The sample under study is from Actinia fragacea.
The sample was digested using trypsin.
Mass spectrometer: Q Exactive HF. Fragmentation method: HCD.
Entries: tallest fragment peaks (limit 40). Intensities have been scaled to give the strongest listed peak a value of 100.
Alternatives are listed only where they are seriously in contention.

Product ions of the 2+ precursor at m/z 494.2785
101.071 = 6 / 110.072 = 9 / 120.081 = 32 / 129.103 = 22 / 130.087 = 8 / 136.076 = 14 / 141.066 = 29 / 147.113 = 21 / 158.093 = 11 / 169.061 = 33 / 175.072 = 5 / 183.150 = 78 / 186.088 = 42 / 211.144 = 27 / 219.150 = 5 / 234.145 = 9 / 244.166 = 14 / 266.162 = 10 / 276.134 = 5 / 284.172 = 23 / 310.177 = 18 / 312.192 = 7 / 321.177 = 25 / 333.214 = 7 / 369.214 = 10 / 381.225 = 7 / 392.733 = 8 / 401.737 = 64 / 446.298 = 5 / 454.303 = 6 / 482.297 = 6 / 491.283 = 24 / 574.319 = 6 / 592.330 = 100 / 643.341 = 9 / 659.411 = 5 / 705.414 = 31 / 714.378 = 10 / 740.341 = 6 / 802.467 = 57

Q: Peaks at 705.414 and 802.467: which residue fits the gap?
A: The gap comes to 97.053. The residue that fits is proline (P), residue mass 97.053.

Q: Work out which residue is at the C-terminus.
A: K = lysine.

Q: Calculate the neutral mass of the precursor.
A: It is 986.542 Da, since (m/z − 1.00728) × 2 gives that value.

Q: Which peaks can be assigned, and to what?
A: y1 +K (147.113), y2 +S (234.145), y3 +S (321.177), y5 +GI (491.283), y6 +T (592.330), y7 +I (705.414), y8 +P (802.467), y8^2 (401.737), b2 +AN (186.088), y1-H2O (129.103), y1-NH3 (130.087), y6-H2O (574.319), y8-H2O^2 (392.733), b2-NH3 (169.061), a2 (158.093), internal SS (175.072), internal PI-CO (183.150), internal PI (211.144), internal PIT (312.192), internal PITG (369.214), internal PITGI (482.297)

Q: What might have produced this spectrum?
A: ANPITGISSK
Match probability: 99%
Alternative assignments: none close

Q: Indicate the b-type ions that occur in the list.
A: b2.

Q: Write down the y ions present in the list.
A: y1, y2, y3, y5, y6, y7 and y8.

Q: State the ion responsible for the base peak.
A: The m/z 592.330 peak is y6, meaning the last 6 residues (TGISSK), charge 1+.

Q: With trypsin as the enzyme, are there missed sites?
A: No, none.